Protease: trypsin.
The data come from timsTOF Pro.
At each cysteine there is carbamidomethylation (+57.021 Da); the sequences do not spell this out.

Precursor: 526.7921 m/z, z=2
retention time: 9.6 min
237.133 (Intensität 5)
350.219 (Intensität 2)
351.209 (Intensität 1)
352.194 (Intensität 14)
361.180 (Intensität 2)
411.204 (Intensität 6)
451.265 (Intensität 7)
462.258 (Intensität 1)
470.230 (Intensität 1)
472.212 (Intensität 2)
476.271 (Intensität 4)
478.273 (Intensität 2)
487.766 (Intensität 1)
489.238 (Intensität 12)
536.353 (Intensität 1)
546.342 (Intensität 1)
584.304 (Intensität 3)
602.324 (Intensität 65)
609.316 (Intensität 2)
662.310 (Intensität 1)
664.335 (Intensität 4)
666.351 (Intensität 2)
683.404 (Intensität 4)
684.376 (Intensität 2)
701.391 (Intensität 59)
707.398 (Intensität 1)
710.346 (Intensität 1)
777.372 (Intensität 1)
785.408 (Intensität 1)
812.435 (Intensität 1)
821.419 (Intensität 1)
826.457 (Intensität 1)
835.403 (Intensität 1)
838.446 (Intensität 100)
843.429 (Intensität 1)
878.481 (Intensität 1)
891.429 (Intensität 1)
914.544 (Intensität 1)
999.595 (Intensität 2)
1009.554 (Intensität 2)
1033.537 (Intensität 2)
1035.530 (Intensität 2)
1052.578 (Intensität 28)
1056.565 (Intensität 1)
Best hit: TIHVLQGER
Estimated confidence: 99%
Other candidates: n/a
Monoisotopic mass: 1051.5774 Da
Mass error: -7.4 ppm
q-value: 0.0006
Cleavage: one end was not made by the enzyme
Residues whose order the peaks leave open: G7-E8
Identified fragments: {"237.133": "int. HV", "350.219": "int. IHV", "352.194": "b3", "361.180": "y3", "451.265": "b4", "472.212": "y4-NH3", "476.271": "y8^2", "478.273": "int. HVLQ", "489.238": "y4", "546.342": "b5-H2O", "584.304": "y5-H2O", "602.324": "y5", "684.376": "y6-NH3", "701.391": "y6", "821.419": "y7-NH3", "838.446": "y7", "878.481": "b8", "1052.578": "parent"}